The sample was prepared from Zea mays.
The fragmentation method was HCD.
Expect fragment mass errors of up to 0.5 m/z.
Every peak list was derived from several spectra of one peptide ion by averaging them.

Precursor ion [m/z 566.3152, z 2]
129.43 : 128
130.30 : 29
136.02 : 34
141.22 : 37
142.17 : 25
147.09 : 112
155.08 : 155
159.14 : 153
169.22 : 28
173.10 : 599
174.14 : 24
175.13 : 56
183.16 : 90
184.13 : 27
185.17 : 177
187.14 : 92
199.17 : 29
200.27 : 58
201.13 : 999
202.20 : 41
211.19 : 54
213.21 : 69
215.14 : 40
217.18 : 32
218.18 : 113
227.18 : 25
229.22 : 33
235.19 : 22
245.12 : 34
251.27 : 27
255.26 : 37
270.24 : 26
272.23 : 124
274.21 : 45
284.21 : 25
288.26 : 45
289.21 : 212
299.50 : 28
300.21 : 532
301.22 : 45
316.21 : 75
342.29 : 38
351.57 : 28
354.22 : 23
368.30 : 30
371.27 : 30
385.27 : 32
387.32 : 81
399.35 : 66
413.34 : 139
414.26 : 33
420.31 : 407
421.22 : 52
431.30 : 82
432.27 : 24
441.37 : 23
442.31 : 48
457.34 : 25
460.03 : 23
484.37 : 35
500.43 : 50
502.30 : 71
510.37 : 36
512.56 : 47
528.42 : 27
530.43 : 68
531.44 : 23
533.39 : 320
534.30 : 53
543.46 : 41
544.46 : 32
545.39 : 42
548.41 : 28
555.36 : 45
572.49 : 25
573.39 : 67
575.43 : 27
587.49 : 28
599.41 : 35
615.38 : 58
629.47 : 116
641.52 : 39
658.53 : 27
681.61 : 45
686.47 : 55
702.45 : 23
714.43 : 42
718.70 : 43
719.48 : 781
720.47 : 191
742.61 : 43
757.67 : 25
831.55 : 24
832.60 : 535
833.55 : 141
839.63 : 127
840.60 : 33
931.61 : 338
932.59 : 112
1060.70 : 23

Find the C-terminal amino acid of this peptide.
Lysine (K)

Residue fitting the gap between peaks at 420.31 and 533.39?
The two peaks differ by 113.08; this matches leucine or isoleucine (L/I), residue mass 113.08.

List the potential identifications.
AEVLWLMAAK (prob. 99%)

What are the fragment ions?
y1 (147.09) | immonium W (159.14) | a2 (173.10) | b2-H2O (183.16) | b2 (201.13) | y2 (218.18) | a3 or y3-NH3 (272.23) | y3 (289.21) | b3 (300.21) | a4 (385.27) | b4 (413.34) | b4 13C (414.26) | y4 (420.31) | y4 13C (421.22) | y5 (533.39) | y5 13C (534.30) | b5 (599.41) | y6-NH3 (702.45) | y6 (719.48) | y6 13C (720.47) | y7 (832.60) | y7 13C (833.55) | y8 (931.61) | y8 13C (932.59) | y9 (1060.70)